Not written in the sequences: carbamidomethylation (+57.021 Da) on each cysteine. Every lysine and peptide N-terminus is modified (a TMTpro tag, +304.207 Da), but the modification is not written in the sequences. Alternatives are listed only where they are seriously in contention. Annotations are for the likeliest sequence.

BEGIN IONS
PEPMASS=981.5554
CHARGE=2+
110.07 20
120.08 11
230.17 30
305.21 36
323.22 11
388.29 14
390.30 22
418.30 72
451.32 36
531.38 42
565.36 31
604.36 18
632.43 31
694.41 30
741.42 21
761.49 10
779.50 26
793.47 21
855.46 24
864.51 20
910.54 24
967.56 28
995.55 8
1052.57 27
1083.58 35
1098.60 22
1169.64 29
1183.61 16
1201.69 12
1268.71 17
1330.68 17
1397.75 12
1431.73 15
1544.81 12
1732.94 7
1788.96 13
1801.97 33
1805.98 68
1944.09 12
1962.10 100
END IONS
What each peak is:
y1: 451.32
y2: 565.36
y3: 694.41
y4: 793.47
y5: 864.51
y6: 995.55
y7: 1052.57
y8: 1183.61
y9: 1330.68
y10: 1431.73
y11: 1544.81
b1: 418.30
b2: 531.38
b3: 632.43
b4: 779.50
b5: 910.54
b6: 967.56
b7: 1098.60
b8: 1169.64
b9: 1268.71
b10: 1397.75
b4-H2O: 761.49
a1: 390.30
parent: 1962.10
imm(F): 120.08
whole tag: 305.21
Interpretation: LLTFMGMAVENK
Reliability: 99%
Mods: only the fixed ones; Chemical formula: C76[13C]14H150N16[15N]4O23S2; Calculated monoisotopic mass: 1961.0975 Da; Mass error: -0.6 ppm; Bond coverage: 11 of 11; Species: Python bivittatus; Residues the ladder does not order: none

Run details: Sampled organism(s): Python bivittatus. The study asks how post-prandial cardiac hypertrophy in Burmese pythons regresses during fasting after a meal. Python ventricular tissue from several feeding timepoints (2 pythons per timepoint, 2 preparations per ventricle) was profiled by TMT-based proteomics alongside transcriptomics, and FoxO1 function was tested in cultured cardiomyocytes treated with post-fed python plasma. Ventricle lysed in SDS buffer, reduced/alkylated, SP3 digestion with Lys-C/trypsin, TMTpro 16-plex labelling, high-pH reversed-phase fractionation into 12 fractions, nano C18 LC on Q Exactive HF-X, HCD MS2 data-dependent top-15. Recorded for this sample: material: heart ventricle tissue; mixed: pooled feeding timepoints (TMT multiplex). Protease: trypsin. Recorded on Q Exactive HF-X. Fragment peaks have been charge-reduced to 1+ wherever their charge could be determined.